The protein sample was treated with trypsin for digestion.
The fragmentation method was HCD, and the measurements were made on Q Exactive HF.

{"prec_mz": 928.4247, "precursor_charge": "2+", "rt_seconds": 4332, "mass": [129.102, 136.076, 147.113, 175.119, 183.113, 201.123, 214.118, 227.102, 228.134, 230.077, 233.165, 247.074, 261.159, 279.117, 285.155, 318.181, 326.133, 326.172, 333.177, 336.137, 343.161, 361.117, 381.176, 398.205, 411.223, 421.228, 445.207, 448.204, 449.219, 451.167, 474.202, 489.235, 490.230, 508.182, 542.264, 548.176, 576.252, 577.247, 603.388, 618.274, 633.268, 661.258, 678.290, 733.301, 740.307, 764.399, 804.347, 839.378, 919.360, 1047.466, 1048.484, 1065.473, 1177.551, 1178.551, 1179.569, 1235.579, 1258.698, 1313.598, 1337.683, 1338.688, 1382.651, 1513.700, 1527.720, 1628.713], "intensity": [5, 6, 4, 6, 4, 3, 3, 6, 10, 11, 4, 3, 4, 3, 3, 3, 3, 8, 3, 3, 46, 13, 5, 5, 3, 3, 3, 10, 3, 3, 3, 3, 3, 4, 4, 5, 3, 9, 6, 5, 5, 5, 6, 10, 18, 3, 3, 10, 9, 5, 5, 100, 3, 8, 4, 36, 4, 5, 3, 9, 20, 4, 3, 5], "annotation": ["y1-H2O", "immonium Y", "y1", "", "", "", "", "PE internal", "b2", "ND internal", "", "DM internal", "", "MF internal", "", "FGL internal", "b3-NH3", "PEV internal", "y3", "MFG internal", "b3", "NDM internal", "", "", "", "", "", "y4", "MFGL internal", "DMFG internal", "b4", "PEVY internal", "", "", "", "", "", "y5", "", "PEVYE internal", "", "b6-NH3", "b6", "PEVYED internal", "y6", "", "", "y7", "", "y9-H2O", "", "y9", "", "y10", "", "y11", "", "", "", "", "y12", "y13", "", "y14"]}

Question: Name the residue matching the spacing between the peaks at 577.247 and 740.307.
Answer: Gap: 163.060 | Match: tyrosine (Y) | Residue mass: 163.063

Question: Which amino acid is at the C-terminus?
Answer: K = lysine.

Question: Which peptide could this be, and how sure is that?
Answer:
1) INDMFGLPEVYEDADK (confidence 0.99)

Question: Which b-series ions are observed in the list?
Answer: b2, b3, b4 and b6.

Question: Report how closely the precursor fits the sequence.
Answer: Compared with the calculated m/z (928.4246), the error amounts to +0.1 ppm.

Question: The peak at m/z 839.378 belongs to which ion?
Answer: That peak, m/z 839.378, is y7: the last 7 residues (VYEDADK), charge 1+.